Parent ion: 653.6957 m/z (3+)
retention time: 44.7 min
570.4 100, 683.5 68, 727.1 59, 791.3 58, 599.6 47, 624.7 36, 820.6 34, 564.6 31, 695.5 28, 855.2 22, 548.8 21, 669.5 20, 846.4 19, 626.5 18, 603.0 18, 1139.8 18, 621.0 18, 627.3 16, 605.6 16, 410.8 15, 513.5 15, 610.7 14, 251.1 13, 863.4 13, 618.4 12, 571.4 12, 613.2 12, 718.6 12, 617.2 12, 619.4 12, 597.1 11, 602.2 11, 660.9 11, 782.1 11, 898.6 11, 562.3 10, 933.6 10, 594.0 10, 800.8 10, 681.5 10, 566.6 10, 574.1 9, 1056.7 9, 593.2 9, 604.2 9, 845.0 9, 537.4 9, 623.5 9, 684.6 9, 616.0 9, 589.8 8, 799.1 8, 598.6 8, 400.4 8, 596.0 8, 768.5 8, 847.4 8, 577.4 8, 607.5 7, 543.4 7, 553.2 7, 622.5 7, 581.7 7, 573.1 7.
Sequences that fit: {"YSQKDQLYLHIGLKPR": "99%"}
Mods: none
Matched intensity: 54%
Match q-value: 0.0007
Order taken from the database: G12-L13, K14-R16
Fragment assignments:
- 251.1: b(2)
- 400.4: y(3)
- 410.8: y(7)++
- 548.8: y(9)++
- 570.4: y(5)
- 571.4: y(5) isotope
- 599.6: y(15)+++
- 605.6: y(10)++
- 622.5: b(5)
- 669.5: y(11)++
- 683.5: y(6)
- 684.6: y(6) isotope
- 695.5: b(11)++
- 727.1: y(12)++
- 791.3: y(13)++
- 820.6: y(7)
- 855.2: y(14)++
- 863.4: b(7)
- 898.6: y(15)++
- 933.6: y(8)
- 1139.8: b(9)

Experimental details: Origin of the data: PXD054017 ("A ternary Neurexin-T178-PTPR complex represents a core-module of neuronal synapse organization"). Species in the dataset: Mus musculus and Rattus norvegicus. Conditions of this sample: material: brain membrane fraction; genotype: HA-NLGN1 knock-in; treatment: affinity purification with anti-HA-NLGN1; method: Orbitrap Elite, CID top10. Enzyme: trypsin. Note that fragmentation was by CID. Fragment masses are of low resolution, good to about 0.5 m/z.